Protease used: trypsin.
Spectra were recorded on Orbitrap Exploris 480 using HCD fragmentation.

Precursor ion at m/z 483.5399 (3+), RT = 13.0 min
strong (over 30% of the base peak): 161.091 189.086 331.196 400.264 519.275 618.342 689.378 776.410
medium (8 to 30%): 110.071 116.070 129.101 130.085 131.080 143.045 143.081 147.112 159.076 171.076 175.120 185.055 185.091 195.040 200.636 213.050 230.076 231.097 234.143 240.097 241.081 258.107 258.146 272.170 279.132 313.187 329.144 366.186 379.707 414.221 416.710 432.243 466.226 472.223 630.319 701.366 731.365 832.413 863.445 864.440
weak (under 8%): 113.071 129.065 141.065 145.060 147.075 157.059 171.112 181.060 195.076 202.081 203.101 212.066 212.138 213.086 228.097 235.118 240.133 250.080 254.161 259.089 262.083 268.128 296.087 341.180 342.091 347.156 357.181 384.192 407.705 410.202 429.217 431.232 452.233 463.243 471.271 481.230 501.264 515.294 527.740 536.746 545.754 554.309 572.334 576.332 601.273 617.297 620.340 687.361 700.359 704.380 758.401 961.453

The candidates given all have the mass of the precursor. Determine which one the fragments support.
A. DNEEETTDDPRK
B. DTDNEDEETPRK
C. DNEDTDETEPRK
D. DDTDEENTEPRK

A
Matched b and y ions stand at 14 for A, 3 for B, 5 for C and 3 for D.

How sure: 99%
Peak assignments: {"129.101": "y1-H2O+", "130.085": "y1-NH3+", "147.112": "y1+", "200.636": "y3++", "202.081": "a2+", "212.066": "b2-H2O+", "213.050": "b2-NH3+", "230.076": "b2+", "258.146": "y4++", "342.091": "b3-NH3+", "357.181": "y6-H2O++", "366.186": "y6++", "400.264": "y3+", "407.705": "y7-H2O++", "416.710": "y7++", "472.223": "y8-H2O++", "481.230": "y8++", "515.294": "y4+", "536.746": "y9-H2O++", "545.754": "y9++", "601.273": "y10-H2O++", "630.319": "y5+", "731.365": "y6+", "832.413": "y7+", "961.453": "y8+"}
Likely interfering peptide: TSSAVSTPSK/2 at m/z 482.75, with b2+ 189.086, y2+ 234.143, y3+ 331.196, b4+ 347.156, y4+ 432.243, y5+ 519.275, y6+ 618.342, y7+ 689.378, y8+ 776.410, y9+ 863.445